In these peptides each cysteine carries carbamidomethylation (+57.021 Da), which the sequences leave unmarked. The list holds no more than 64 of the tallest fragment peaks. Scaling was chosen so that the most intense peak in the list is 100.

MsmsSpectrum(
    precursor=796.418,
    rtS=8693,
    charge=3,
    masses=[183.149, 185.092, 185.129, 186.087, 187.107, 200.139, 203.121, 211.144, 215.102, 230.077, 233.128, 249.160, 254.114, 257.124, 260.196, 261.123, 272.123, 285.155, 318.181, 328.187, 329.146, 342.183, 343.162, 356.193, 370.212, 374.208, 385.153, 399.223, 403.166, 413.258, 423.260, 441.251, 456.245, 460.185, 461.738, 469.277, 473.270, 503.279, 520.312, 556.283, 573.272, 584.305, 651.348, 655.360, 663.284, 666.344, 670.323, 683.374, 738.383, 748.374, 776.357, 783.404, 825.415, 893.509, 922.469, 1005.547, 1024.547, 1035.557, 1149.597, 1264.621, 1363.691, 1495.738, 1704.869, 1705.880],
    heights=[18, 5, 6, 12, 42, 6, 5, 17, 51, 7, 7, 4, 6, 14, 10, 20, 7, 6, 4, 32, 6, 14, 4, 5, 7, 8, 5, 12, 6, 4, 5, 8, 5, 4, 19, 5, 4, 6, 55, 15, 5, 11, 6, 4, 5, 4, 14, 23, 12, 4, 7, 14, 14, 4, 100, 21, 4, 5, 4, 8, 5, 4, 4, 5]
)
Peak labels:
260.196  y2
423.260  y3
520.312  y4
651.348  y5
738.383  y6
825.415  y7
922.469  y8
461.738  y8^2
1035.557  y9
1149.597  y10
1264.621  y11
1363.691  y12
1704.869  y15
215.102  b2
328.187  b3
399.223  b4
456.245  b5
584.305  b6
683.374  b7
893.509  b9
1024.547  b10
666.344  b7-NH3
187.107  a2
183.149  internal PI-CO
185.092  internal PS
185.129  internal LA
186.087  internal GQ
211.144  internal PI
230.077  internal DN
233.128  internal PY-CO
254.114  internal PSS-H2O
257.124  internal AGQ
261.123  internal PY
272.123  internal PSS
285.155  internal GQV
329.146  internal VDN
342.183  internal PIM
343.162  internal DNL
356.193  internal AGQV
374.208  internal PYI
403.166  internal PSSM
441.251  internal VPIM
460.185  internal MVDN
556.283  internal PIMVD
663.284  internal PSSMPY
670.323  internal PIMVDN
1705.880  y15+i
Possible peptides: {"DVLAGQVPIMVDNLPSSMPYIK": 0.99}
Theoretical neutral mass: 2386.2276 Da | Matched intensity: 86% | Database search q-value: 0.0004 | Measured neutral mass: 2386.232 Da | Stretches of unproven order: D1-V2, P8-I9, I21-K22

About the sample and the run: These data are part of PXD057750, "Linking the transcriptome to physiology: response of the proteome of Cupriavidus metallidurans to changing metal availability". Sample species: Cupriavidus metallidurans CH34. Cupriavidus metallidurans CH34 and its plasmid-free derivative AE104 were challenged with a toxic metal mix or starved of metals with EDTA and compared with untreated controls. Label-free bottom-up proteomics measured the proteome changes after 3 hours (1.5 cell duplications), in soluble and membrane fractions. Sample details: medium: Tris-buffered mineral salt medium with sodium gluconate. Digestion was done with trypsin. The measurements used Orbitrap Exploris 480 as the mass spectrometer and HCD for fragmentation.